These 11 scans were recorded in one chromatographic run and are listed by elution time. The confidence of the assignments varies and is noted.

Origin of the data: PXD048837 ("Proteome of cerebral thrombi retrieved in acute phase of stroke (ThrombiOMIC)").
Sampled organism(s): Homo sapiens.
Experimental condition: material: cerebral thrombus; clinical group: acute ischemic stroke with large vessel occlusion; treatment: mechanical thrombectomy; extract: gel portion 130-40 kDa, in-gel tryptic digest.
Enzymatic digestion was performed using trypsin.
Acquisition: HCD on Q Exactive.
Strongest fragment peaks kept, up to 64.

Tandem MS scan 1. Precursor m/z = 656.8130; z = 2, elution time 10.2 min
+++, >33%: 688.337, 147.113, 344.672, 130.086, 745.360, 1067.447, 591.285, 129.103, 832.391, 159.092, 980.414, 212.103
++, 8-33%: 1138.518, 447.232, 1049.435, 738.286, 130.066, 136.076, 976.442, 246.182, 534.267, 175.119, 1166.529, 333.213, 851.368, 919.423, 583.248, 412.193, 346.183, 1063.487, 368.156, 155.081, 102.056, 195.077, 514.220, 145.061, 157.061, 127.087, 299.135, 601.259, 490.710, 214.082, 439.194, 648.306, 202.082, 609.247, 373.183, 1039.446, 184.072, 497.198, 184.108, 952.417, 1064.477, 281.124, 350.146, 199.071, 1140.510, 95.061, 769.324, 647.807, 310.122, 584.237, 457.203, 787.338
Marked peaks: 147.113 (y1); 130.086 (y1-NH3); 1067.447 (b8); 129.103 (y1-H2O); 980.414 (b7); 1049.435 (b8-H2O); 738.286 (b5); 136.076 (Imm-Y); 246.182 (y2); 333.213 (y3); 851.368 (b6); 102.056 (Imm-E); 490.710 (b7(2+)); 648.306 (p-NH3(2+)); 609.247 (b4); 1039.446 (a8); 952.417 (a7); 647.807 (p-H2O(2+)); 310.122 (a2)
Interpretation: YC(pam)RDEIESVK
Estimated probability: 0.99
Next best: none in contention
Explained intensity: 36%
Bond coverage: 6 of 9
Another precursor seems to contribute: NPSSAGSWNSGSSGPGSTGNR (3+, m/z 655.29): 175.119 (y1); 212.103 (b2); 299.135 (b3); 346.183 (y3); 447.232 (y4); 457.203 (b5); 534.267 (y5); 591.285 (y6); 601.259 (b7); 688.337 (y7); 745.360 (y8); 787.338 (b8); 832.391 (y9); 919.423 (y10); 976.442 (y11)

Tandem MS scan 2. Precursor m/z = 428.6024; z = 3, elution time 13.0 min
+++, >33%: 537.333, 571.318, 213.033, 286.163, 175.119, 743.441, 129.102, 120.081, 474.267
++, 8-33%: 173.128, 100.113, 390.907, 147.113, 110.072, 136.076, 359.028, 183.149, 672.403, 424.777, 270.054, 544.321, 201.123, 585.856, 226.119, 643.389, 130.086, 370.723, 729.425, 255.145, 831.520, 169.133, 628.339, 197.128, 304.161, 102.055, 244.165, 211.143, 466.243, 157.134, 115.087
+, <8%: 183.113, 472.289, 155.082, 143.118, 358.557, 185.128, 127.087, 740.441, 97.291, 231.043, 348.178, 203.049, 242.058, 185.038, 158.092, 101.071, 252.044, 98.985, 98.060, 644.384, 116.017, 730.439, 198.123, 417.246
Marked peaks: 537.333 (y9(2+)); 175.119 (y1); 390.907 (y10(3+)); 183.149 (a2); 424.777 (y7(2+)); 585.856 (y10(2+)); 255.145 (y2-NH3); 831.520 (y7-NH3); 211.143 (b2); 358.557 (y9(3+)); 158.092 (y1-NH3); 101.071 (Imm-Q)
Interpretation: LPPQPIRPLPR
Estimated probability: 0.90
Next best: none in contention
Explained intensity: 26%
Bond coverage: 4 of 10

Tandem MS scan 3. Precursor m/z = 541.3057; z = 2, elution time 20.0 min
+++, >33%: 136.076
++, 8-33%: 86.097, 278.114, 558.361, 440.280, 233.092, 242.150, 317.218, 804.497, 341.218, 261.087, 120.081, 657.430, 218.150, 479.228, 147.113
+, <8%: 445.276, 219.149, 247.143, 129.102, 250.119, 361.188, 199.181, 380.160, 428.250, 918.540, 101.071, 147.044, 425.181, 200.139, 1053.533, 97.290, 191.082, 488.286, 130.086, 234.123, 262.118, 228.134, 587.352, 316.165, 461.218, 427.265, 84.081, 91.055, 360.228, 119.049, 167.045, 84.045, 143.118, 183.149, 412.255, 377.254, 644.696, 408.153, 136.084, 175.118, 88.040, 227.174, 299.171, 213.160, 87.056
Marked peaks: 136.076 (Imm-Y); 86.097 (Imm-L/I); 278.114 (b2); 558.361 (y5); 242.150 (internal LQ); 317.218 (y3); 804.497 (y7); 341.218 (internal VLQ); 261.087 (b2-NH3); 120.081 (Imm-F); 657.430 (y6); 218.150 (y2); 147.113 (y1); 445.276 (y4); 219.149 (internal FV-CO); 247.143 (internal FV); 129.102 (y1-H2O); 250.119 (a2); 361.188 (internal NFV); 428.250 (y4-NH3); 918.540 (y8); 101.071 (Imm-Q); 425.181 (b3); 200.139 (y2-H2O); 488.286 (internal FVLQ); 130.086 (y1-NH3); 234.123 (internal NF-CO); 262.118 (internal NF); 228.134 (internal QV); 427.265 (y4-H2O); 84.081 (Imm-K-NH3); 360.228 (internal FVL); 84.045 (Imm-Q-NH3); 412.255 (internal LQVA); 408.153 (b3-NH3); 299.171 (internal QVA); 213.160 (internal VL); 87.056 (Imm-N)
Interpretation: YNFVLQVAK
Estimated probability: 0.99
Next best: none in contention
Explained intensity: 78%
Bond coverage: 8 of 8

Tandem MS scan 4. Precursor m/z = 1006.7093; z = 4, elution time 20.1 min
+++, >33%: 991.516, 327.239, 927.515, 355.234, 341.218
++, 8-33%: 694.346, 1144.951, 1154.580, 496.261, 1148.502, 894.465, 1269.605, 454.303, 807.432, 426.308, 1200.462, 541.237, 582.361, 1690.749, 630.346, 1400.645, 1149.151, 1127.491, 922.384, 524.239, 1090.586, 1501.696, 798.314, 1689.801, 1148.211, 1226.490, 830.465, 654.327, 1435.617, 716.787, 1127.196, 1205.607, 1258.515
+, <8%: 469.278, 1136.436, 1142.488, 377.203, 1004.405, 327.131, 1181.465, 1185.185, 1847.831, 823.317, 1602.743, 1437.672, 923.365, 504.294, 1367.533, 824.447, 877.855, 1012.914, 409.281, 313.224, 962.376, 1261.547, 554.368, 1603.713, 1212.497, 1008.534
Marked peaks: 991.516 (y9); 327.239 (a4); 927.515 (y9-CH4SO); 355.234 (b4); 341.218 (internal IVQ); 694.346 (y6); 1154.580 (y10); 496.261 (y9(2+)); 894.465 (y8); 1269.605 (y11); 454.303 (b5); 807.432 (y7); 426.308 (a5); 582.361 (b6); 630.346 (y6-CH4SO); 1400.645 (y12); 524.239 (y4); 1090.586 (y10-CH4SO); 1501.696 (y13); 830.465 (y8-CH4SO); 1435.617 (b27(2+)); 1205.607 (y11-CH4SO); 377.203 (y3); 327.131 (internal PND); 1847.831 (y17); 1602.743 (y14); 554.368 (a6)
Interpretation: LAGIVQPNDGQC(pam)HVGSDNHYSASTTMDYPSLGLM(ox)TEK
Estimated probability: 0.90
Next best: none in contention
Explained intensity: 63%
Bond coverage: 15 of 36

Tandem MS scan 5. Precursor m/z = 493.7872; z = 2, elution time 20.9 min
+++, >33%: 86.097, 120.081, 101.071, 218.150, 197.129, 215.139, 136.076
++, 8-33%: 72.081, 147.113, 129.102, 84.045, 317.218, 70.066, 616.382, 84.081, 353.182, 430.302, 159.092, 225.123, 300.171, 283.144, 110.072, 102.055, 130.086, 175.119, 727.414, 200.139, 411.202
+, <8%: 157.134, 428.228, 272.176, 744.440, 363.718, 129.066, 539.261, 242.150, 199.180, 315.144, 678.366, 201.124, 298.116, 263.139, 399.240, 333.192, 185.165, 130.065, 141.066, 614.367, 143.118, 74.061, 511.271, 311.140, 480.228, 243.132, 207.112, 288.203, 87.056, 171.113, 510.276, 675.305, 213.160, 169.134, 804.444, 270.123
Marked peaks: 86.097 (Imm-L/I); 101.071 (Imm-Q); 218.150 (y2); 215.139 (a2); 72.081 (Imm-V); 147.113 (y1); 129.102 (y1-H2O); 84.045 (Imm-E-H2O); 317.218 (y3); 616.382 (y5); 84.081 (Imm-K-NH3); 353.182 (b3-H2O); 430.302 (y4); 159.092 (Imm-W); 225.123 (b2-H2O); 300.171 (internal WL); 102.055 (a1); 130.086 (y1-NH3); 727.414 (y6-NH3); 200.139 (y2-H2O); 428.228 (internal LQW); 272.176 (internal WL-CO); 744.440 (y6); 539.261 (b4-H2O); 242.150 (internal LQ); 315.144 (internal QW); 201.124 (y2-NH3); 399.240 (internal WLV); 185.165 (internal LV-CO); 143.118 (internal VA-CO); 243.132 (b2); 171.113 (internal VA); 213.160 (internal LV)
Interpretation: ELQWLVAK
Estimated probability: 0.99
Next best: none in contention
Explained intensity: 66%
Bond coverage: 6 of 7

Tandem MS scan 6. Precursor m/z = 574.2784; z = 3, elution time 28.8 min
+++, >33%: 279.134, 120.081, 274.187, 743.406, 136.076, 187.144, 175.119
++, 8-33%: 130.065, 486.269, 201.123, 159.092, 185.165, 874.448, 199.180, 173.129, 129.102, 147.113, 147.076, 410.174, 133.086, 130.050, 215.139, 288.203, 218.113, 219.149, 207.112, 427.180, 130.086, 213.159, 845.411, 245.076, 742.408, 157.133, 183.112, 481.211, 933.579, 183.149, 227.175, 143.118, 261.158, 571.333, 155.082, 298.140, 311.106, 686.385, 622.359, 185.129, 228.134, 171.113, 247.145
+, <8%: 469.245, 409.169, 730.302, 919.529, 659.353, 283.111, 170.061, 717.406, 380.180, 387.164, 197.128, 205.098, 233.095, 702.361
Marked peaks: 274.187 (y2); 743.406 (y7); 175.119 (y1); 486.269 (y4); 874.448 (y8); 427.180 (b4-H2O); 245.076 (b2); 686.385 (y6); 469.245 (y4-NH3); 730.302 (b7-H2O)
Interpretation: EDVTMATVMGSLPDVR
Estimated probability: 0.90
Next best: none in contention
Explained intensity: 23%
Bond coverage: 7 of 15

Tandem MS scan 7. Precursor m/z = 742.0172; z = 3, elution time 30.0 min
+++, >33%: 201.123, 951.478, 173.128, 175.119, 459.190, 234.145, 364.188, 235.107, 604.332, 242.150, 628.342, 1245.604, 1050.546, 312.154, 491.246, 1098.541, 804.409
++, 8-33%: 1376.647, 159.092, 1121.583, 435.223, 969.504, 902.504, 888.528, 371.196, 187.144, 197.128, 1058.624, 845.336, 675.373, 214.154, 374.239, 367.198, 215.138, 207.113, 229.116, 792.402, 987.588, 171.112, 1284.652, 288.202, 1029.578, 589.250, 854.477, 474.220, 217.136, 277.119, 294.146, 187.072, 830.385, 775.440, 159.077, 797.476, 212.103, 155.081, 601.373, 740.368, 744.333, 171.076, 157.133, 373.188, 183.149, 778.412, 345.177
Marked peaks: 951.478 (y8-H2O); 459.190 (b4-NH3); 234.145 (y2); 604.332 (y5); 1245.604 (y10); 312.154 (b3-NH3); 491.246 (y4); 1098.541 (y9); 1376.647 (y11); 969.504 (y8); 371.196 (y6(2+)); 589.250 (b5-H2O); 854.477 (y7); 474.220 (y4-NH3); 830.385 (b7-H2O); 744.333 (y12-NH3(2+)); 373.188 (internal MLQ); 345.177 (y3-H2O)
Interpretation: QSLM(ox)MLQMFEDLHIQESK
Estimated probability: 0.95
Next best: none in contention
Explained intensity: 32%
Bond coverage: 9 of 17

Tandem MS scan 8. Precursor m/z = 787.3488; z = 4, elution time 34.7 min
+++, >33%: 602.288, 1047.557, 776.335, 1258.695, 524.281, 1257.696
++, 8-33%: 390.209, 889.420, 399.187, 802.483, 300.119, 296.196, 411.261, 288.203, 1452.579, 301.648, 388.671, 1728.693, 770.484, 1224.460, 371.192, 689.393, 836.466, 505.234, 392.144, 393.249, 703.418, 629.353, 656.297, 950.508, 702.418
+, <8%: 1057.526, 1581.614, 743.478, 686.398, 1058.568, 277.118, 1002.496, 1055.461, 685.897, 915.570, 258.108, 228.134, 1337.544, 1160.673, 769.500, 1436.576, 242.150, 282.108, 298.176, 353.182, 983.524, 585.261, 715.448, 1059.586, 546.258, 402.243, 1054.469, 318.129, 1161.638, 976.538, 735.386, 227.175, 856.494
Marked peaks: 602.288 (y5); 776.335 (y6); 390.209 (y3); 889.420 (y7); 399.187 (b4-H2O); 300.119 (b3-H2O); 301.648 (y5(2+)); 388.671 (y6(2+)); 505.234 (y4); 392.144 (internal FED); 1002.496 (y8); 585.261 (y5-NH3); 546.258 (b5-H2O); 318.129 (b3)
Interpretation: ESTVFEDLSDEAERDEYELLC(pam)PDNTR
Estimated probability: 0.90
Next best: none in contention
Explained intensity: 35%
Bond coverage: 7 of 25
Another precursor seems to contribute: ISLPLPNFSSLNLR (2+, m/z 785.95): 288.203 (y2); 402.243 (y3); 411.261 (b4); 689.393 (y6); 836.466 (y7); 950.508 (y8); 1047.557 (y9); 1257.696 (y11)

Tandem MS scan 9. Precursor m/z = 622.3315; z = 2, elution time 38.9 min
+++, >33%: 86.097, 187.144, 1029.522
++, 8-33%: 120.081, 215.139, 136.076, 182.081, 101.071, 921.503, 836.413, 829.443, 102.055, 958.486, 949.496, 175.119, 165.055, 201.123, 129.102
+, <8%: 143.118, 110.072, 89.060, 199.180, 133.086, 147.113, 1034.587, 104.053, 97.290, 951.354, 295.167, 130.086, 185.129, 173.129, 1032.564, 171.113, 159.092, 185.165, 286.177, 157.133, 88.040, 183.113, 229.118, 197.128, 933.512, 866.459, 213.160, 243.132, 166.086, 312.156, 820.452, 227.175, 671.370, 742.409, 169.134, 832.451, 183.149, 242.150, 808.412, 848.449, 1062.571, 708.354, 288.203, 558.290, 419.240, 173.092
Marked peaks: 86.097 (Imm-L/I); 187.144 (a2); 1029.522 (y9); 215.139 (b2); 101.071 (Imm-Q); 829.443 (y7); 102.055 (Imm-E); 958.486 (y8); 129.102 (y1-H2O); 147.113 (y1); 130.086 (y1-NH3); 185.129 (internal LA); 286.177 (b3); 157.133 (internal LA-CO); 197.128 (b2-H2O)
Interpretation: TLAEQNTKNPK
Estimated probability: 0.75
Next best: something else (0.25)

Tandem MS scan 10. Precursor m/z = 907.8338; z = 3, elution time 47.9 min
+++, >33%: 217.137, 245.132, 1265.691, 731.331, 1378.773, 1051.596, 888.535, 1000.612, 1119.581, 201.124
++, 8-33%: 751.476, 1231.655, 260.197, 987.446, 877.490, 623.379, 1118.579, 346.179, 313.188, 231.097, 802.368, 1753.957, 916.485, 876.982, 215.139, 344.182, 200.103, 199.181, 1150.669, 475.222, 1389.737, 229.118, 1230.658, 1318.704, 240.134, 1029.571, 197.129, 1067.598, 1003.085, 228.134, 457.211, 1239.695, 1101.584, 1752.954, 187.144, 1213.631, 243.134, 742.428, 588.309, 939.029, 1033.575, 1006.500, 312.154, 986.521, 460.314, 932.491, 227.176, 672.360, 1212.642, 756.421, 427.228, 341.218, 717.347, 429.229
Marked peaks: 217.137 (a2); 245.132 (b2); 1265.691 (y10); 1378.773 (y11); 1051.596 (y8); 888.535 (y7); 201.124 (internal SI); 751.476 (y6); 1231.655 (b21(2+)); 260.197 (y2); 623.379 (y5); 346.179 (b3); 231.097 (internal TE); 916.485 (b8); 215.139 (internal LT); 344.182 (internal LTE); 199.181 (internal II-CO); 1150.669 (y9); 475.222 (b4); 229.118 (internal ID); 1230.658 (b11); 1029.571 (b9); 197.129 (internal LT-H2O); 1067.598 (y18(2+)); 1003.085 (y17(2+)); 228.134 (internal LN); 457.211 (b4-H2O); 187.144 (y3(2+)); 1213.631 (b11-NH3); 243.134 (internal EL); 588.309 (b5); 939.029 (y16(2+)); 1033.575 (y8-H2O); 460.314 (y4); 227.176 (internal II); 672.360 (b12(2+)); 1212.642 (b11-H2O); 717.347 (b6); 429.229 (internal YHK)
Interpretation: MLTELEKALNSIIDVYHKYSLIK
Estimated probability: 0.99
Next best: none in contention
Explained intensity: 64%
Bond coverage: 19 of 22

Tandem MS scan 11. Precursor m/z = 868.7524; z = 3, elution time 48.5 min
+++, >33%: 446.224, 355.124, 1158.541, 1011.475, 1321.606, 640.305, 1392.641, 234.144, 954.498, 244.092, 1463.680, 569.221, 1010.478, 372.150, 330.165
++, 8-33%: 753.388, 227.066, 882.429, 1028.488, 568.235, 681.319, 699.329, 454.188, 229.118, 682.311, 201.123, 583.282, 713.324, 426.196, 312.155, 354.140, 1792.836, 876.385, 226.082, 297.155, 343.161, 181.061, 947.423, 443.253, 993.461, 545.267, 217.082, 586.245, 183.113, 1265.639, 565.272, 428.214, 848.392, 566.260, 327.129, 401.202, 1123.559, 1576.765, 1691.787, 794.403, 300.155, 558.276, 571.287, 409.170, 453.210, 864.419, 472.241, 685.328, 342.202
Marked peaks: 446.224 (y4); 355.124 (b3-NH3); 1158.541 (y10); 1011.475 (y9); 1321.606 (y11); 640.305 (y6); 1392.641 (y12); 234.144 (y2); 244.092 (b2); 1463.680 (y13); 569.221 (b5-NH3); 1010.478 (b9-H2O); 372.150 (b3); 330.165 (internal LTD); 753.388 (y7); 227.066 (b2-NH3); 882.429 (y8); 1028.488 (b9); 568.235 (b5-H2O); 681.319 (b6-H2O); 699.329 (b6); 454.188 (b4-NH3); 229.118 (internal DI); 201.123 (internal DI-CO); 583.282 (y5); 312.155 (internal LTD-H2O); 354.140 (b3-H2O); 1792.836 (y16); 226.082 (b2-H2O); 343.161 (internal DQV); 443.253 (internal DILT); 993.461 (y9-H2O); 217.082 (internal TD); 586.245 (b5); 1265.639 (b12-H2O); 565.272 (y5-H2O); 428.214 (y4-H2O); 566.260 (y5-NH3); 401.202 (internal TDLA); 1123.559 (b10-H2O); 1576.765 (y14); 1691.787 (y15); 794.403 (b7-H2O); 300.155 (internal DLA); 453.210 (b4-H2O); 864.419 (y8-H2O); 342.202 (internal DIL)
Interpretation: QDQVDILTDLAAYFEEIGHPDSK
Estimated probability: 0.99
Next best: none in contention
Explained intensity: 84%
Bond coverage: 18 of 22